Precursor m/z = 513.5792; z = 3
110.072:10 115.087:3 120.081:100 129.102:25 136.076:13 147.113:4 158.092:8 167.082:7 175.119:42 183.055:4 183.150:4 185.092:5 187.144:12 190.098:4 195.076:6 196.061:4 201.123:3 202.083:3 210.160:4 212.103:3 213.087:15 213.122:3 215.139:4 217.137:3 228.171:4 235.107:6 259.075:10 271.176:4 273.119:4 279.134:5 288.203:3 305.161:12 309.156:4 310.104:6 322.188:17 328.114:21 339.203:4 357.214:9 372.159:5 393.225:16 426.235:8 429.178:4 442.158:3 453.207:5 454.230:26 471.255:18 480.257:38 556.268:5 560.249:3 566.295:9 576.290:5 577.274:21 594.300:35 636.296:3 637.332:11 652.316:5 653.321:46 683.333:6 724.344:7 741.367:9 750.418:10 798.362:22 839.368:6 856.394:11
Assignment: KVENPDDFNSAFR (99%)
Mods: none
Monoisotopic mass: 1537.7161 Da
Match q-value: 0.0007
Peaks accounted for: 175.119 y1, 322.188 y2, 393.225 y3, 480.257 y4, 594.300 y5, 741.367 y6, 856.394 y7, 228.171 b2, 357.214 b3, 471.255 b4, 683.333 b6, 798.362 b7, 158.092 y1-NH3, 305.161 y2-NH3, 576.290 y5-H2O, 577.274 y5-NH3, 724.344 y6-NH3, 839.368 y7-NH3, 210.160 b2-H2O, 339.203 b3-H2O, 454.230 b4-NH3, 185.092 internal PD-CO, 202.083 internal NS, 212.103 internal NP, 213.087 internal PD, 273.119 internal NSA, 328.114 internal PDD, 442.158 internal NPDD, 120.081 Imm-F

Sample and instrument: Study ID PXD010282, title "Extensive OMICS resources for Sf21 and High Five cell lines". Organisms in this study: Spodoptera frugiperda and Trichoplusia ni. Cleavage enzyme: trypsin. These are deconvoluted peaks, so an ion of higher charge, the precursor included, can appear at its 1+ m/z.